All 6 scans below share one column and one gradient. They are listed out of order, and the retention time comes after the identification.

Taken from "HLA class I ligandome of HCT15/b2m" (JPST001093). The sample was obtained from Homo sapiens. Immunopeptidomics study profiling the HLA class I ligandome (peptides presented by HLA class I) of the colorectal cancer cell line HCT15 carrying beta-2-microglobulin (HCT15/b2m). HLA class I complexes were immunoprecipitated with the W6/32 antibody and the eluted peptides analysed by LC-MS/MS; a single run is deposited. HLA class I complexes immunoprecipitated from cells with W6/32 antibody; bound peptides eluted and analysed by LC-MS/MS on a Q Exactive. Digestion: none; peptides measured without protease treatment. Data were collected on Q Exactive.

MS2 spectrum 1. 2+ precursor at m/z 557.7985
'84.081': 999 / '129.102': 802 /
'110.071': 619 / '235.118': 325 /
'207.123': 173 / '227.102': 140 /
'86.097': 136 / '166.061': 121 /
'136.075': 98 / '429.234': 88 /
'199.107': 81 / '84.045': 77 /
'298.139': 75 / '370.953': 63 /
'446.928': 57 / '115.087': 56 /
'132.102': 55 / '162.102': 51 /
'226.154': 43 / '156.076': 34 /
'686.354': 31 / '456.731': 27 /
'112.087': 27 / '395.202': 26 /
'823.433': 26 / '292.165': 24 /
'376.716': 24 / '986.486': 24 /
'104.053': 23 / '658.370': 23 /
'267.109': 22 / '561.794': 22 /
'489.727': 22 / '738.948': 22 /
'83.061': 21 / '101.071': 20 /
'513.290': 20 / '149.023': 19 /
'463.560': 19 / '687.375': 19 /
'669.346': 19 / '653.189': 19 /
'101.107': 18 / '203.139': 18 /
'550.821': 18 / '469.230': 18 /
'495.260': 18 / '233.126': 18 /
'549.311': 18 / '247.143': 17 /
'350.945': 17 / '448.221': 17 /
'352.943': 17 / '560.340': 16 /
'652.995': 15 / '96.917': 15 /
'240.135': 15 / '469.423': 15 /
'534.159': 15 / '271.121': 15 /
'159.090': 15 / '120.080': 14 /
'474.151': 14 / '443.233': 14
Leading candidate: KYKEHPEAL
Probability: 99%
Peak annotations:
- 84.045: imm E-H2O
- 84.081: imm K-NH3
- 86.097: imm L/I
- 101.107: a1
- 110.071: imm H
- 132.102: y1
- 136.075: imm Y
- 203.139: y2
- 292.165: b2
- 298.139: internal PEA
- 395.202: internal KEH
- 429.234: y4
- 448.221: b7-NH3++
- 456.731: b7++
- 549.311: b4
- 658.370: a5
- 686.354: b5
- 823.433: y7
- 986.486: y8
RT: 16.4 min

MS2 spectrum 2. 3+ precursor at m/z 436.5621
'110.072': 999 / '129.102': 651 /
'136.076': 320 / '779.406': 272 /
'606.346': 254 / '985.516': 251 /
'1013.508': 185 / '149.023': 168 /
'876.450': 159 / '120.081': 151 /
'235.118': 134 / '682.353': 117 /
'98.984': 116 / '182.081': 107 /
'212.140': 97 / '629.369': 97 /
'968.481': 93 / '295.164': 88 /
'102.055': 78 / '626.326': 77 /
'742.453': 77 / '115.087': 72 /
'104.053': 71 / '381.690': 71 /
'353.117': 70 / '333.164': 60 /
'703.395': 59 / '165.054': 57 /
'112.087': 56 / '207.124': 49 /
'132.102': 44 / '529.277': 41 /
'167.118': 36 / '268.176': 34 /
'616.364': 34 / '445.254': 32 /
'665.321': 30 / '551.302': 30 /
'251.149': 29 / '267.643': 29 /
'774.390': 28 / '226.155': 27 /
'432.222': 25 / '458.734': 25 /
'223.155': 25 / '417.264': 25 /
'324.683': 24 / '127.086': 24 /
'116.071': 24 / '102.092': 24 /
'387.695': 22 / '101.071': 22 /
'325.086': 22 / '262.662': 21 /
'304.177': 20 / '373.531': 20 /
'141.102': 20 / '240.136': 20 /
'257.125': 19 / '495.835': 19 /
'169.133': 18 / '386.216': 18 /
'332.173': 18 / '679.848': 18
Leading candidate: KRHEMPPHIY
Probability: 99%
Peak annotations:
- 102.055: imm E
- 104.053: imm M
- 110.072: imm H
- 112.087: imm R-NH3
- 136.076: imm Y
- 182.081: y1
- 207.124: internal PH-CO
- 223.155: internal HI-CO
- 235.118: internal PH
- 251.149: internal HI
- 267.643: b4-NH3++
- 268.176: b2-NH3
- 295.164: y2
- 332.173: internal PPH
- 333.164: b5-NH3++
- 381.690: b6-NH3++
- 432.222: y3
- 445.254: internal PPHI
- 529.277: y4
- 551.302: b4
- 626.326: y5
- 665.321: b5-NH3
- 682.353: b5
- 779.406: b6
- 876.450: b7
- 985.516: a8
- 1013.508: b8
RT: 20.3 min

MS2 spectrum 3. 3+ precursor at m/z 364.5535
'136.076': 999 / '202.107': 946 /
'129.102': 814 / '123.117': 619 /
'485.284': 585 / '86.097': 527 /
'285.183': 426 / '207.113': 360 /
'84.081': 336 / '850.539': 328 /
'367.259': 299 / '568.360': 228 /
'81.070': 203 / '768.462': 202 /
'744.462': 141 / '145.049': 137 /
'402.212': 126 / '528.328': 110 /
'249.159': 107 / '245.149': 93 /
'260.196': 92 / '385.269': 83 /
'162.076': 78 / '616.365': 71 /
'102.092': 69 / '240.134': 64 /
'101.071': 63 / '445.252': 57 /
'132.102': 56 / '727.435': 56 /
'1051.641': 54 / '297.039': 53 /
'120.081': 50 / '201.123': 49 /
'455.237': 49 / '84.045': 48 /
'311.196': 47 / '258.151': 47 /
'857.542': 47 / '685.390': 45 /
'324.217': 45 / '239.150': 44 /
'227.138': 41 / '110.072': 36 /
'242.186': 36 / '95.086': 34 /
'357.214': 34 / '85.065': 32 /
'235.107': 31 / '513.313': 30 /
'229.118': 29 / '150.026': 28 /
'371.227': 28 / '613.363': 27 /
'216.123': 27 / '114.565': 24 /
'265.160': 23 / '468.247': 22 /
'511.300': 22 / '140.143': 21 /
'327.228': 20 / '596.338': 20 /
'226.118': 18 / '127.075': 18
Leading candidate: AYLKDLQKL
Probability: 99%
Peak annotations:
- 84.045: imm Q-NH3
- 84.081: imm K-NH3
- 86.097: imm L/I
- 101.071: imm Q
- 132.102: y1
- 136.076: imm Y
- 207.113: a2
- 235.107: b2
- 242.186: y2-H2O
- 260.196: y2
- 357.214: internal LKD
- 371.227: y3-NH3
- 616.365: y5
- 727.435: y6-NH3
- 744.462: y6
- 857.542: y7
RT: 41.0 min

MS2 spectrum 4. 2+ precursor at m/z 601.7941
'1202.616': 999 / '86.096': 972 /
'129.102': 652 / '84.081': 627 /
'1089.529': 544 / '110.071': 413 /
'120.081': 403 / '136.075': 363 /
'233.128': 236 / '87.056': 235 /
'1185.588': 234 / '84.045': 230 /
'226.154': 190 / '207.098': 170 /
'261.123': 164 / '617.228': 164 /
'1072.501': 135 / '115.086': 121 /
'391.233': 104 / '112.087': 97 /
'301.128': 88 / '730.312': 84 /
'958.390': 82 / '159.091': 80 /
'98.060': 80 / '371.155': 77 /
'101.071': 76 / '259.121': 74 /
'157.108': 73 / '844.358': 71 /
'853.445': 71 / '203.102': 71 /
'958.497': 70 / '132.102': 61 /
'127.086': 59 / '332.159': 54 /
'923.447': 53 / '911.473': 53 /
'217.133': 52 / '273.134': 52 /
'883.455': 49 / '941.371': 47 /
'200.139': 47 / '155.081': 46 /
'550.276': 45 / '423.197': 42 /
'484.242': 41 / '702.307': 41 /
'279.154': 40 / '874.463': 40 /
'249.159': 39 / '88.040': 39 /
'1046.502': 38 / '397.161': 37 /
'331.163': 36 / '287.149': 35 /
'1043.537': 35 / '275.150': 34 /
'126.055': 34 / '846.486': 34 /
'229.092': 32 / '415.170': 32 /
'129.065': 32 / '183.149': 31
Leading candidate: HYNSDLNNLL
Probability: 99%
Peak annotations:
- 86.096: imm L/I
- 87.056: imm N
- 88.040: imm D
- 110.071: imm H
- 132.102: y1
- 136.075: imm Y
- 273.134: a2
- 301.128: b2
- 397.161: b3-H2O
- 415.170: b3
- 617.228: b5
- 730.312: b6
- 844.358: b7
- 941.371: b8-NH3
- 958.390: b8
RT: 49.6 min

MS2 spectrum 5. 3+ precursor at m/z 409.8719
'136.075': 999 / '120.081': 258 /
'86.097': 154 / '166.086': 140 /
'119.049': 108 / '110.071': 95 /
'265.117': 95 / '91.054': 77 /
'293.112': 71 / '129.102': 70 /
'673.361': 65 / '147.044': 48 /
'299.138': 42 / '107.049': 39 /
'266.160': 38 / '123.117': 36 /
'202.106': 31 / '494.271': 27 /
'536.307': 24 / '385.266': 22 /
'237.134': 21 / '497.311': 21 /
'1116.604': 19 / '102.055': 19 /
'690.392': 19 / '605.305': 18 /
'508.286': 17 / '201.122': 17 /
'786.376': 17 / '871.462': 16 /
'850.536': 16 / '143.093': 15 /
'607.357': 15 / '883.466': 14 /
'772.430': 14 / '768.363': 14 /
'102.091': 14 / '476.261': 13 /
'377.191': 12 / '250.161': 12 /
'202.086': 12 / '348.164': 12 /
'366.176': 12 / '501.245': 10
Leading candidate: YYEVHKELF
Probability: 99%
Peak annotations:
- 86.097: imm L/I
- 102.055: imm E
- 110.071: imm H
- 120.081: imm F
- 136.075: imm Y
- 166.086: y1
- 237.134: internal VH
- 265.117: internal YE-CO
- 266.160: internal HK
- 293.112: internal YE
- 299.138: a2
- 348.164: internal EVH-H2O
- 366.176: internal EVH
- 494.271: internal EVHK
- 508.286: internal HKEL
- 536.307: y4
- 673.361: y5
- 772.430: y6
- 883.466: y7-H2O
RT: 40.3 min

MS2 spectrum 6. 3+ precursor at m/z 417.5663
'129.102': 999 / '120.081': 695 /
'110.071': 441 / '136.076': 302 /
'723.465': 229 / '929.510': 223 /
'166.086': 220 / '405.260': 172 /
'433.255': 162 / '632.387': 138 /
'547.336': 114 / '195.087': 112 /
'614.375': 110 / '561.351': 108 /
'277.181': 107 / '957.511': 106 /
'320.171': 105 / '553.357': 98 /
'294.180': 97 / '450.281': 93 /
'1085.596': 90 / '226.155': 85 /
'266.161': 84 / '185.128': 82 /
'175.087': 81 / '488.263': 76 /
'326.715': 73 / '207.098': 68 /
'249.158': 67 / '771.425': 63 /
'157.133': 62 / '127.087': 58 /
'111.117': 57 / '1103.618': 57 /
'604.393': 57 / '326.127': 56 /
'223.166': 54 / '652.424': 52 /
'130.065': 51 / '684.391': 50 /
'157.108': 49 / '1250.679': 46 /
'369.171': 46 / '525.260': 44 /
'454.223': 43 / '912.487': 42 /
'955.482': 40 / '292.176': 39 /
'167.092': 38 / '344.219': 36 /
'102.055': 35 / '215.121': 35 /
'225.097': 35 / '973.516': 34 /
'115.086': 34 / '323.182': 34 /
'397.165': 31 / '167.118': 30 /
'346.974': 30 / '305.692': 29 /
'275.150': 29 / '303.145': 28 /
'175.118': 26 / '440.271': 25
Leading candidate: RYLKAMGHKF
Probability: 99%
Peak annotations:
- 110.071: imm H
- 120.081: imm F
- 136.076: imm Y
- 166.086: y1
- 167.092: internal GH-CO
- 195.087: internal GH
- 266.161: internal HK
- 292.176: a2
- 294.180: y2
- 303.145: b2-NH3
- 320.171: b2
- 323.182: internal GHK
- 326.127: internal MGH
- 397.165: internal AMGH
- 405.260: a3
- 433.255: b3
- 454.223: internal MGHK
- 488.263: y4
- 561.351: b4
- 604.393: a5
- 614.375: b5-H2O
- 632.387: b5
- 929.510: a8
- 957.511: b8
- 1085.596: b9
- 1250.679: prec
RT: 22.7 min